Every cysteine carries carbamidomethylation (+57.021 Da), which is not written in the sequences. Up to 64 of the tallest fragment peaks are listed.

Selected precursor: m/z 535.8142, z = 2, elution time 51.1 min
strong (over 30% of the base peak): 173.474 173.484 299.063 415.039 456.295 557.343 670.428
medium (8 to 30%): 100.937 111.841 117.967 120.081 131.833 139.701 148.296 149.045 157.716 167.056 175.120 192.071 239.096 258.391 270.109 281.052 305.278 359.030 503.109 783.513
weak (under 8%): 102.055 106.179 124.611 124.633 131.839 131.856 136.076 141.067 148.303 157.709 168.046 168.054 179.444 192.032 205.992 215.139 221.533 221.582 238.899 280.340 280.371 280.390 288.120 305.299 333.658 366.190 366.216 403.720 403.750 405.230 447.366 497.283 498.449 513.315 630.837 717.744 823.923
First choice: GTELLTPALR
ID confidence: 0.99
Could also be: n/a
Elemental formula: C47H83N13O15
Calculated monoisotopic mass: 1069.6132 Da
Precursor mass error: +0.6 ppm
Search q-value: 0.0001
Protein match: Glycoprotease family protein, putative (DVU_0864, Q72DR5)
Residues: 37-46
Organism: Nitratidesulfovibrio vulgaris
Measured neutral mass: 1069.614 Da
Residues whose order the peaks leave open: G1-E3, P7-L9
Fragment annotation:
Imm-E: 102.055
b2-H2O: 141.067
y1: 175.120
b3-H2O: 270.109
b3: 288.120
y4: 456.295
y5: 557.343
y6: 670.428
y7: 783.513

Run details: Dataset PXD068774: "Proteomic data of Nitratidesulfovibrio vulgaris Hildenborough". Organism of origin: Nitratidesulfovibrio vulgaris str. Hildenborough. Recorded for this sample: strain: Hildenborough DSM 644; material: whole cell pellet; treatment: no sulfamethoxazole; dose: 0 µM; medium: hydrogen, acetate, sulfate; time: day 31, late stationary phase; extract: tryptic digest of crude extract. Digestion of the proteins employed trypsin. MS instrument: Orbitrap Fusion | fragmentation: HCD.